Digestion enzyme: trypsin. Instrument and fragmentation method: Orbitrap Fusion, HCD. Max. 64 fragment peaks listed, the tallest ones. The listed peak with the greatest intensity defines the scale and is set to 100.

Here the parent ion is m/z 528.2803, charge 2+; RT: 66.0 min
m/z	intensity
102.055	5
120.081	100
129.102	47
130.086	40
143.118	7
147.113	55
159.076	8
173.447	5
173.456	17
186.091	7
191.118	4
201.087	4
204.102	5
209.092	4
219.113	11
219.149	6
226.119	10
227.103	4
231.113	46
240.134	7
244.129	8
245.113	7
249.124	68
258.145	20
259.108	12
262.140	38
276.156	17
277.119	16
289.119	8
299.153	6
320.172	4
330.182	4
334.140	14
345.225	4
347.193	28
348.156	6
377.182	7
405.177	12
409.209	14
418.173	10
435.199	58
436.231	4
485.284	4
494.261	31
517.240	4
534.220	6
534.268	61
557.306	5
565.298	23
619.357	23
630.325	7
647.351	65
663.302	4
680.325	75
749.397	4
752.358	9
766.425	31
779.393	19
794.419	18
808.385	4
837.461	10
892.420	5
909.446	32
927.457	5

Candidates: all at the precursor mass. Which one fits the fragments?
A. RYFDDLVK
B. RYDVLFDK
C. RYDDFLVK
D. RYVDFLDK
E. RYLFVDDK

The answer is B.

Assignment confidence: confident
Identified fragments: 120.081 is imm(F); 129.102 is y_1-H2O; 130.086 is y_1-NH3; 147.113 is y_1; 244.129 is y_2-H2O; 245.113 is y_2-NH3; 262.140 is y_2; 320.172 is b_2; 409.209 is y_3; 418.173 is b_3-NH3; 435.199 is b_3; 517.240 is b_4-NH3; 534.268 is b_4; 619.357 is a_5; 630.325 is b_5-NH3; 647.351 is b_5; 766.425 is a_6; 794.419 is b_6; 892.420 is b_7-NH3; 909.446 is b_7